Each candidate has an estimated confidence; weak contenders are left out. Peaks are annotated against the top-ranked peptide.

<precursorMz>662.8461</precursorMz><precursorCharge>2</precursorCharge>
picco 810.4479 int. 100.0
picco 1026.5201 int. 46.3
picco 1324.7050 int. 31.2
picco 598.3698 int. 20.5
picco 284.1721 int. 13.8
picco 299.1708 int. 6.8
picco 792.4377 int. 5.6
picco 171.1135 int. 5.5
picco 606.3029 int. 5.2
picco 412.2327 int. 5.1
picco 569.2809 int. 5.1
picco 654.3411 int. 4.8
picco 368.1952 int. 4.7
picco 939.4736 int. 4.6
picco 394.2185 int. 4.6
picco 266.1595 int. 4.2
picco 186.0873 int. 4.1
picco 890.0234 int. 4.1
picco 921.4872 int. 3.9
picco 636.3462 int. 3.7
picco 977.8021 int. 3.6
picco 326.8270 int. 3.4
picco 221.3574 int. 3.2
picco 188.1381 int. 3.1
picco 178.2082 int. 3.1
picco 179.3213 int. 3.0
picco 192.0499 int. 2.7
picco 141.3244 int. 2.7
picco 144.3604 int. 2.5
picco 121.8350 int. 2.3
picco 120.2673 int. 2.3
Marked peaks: y2 at 284.17 | y3 at 412.23 | y7 at 810.45 | y9 at 1026.52 | y11++ at 606.30 | b2 at 171.11 | b3 at 299.17 | y2-H2O at 266.16 | y3-H2O at 394.22 | y7-H2O at 792.44 | y8-H2O at 921.49 | y10-NH3++ at 569.28 | b4-H2O at 368.20 | p-NH3++ at 654.34 | int GQ at 186.09
Peptide call: LGQSEPTSLQHK (prob. 0.99)
Mods: none; Formula: C56H93N17O20; Calculated monoisotopic mass: 1323.6783 Da; Explained intensity: 70%; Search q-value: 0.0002; Source protein: transketolase (LOC113499721, A0A7E5W6G7); Residues: 184-195; Organism: Trichoplusia ni; Observed mass: 1323.678 Da; Order taken from the database: S4-E5, P6-L9, H11-K12

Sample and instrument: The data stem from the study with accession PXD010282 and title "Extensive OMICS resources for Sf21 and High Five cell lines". Species in the dataset: Spodoptera frugiperda and Trichoplusia ni. Enzyme: trypsin. Multiply charged fragments may be listed at their singly charged m/z, since the data were charge-deconvoluted.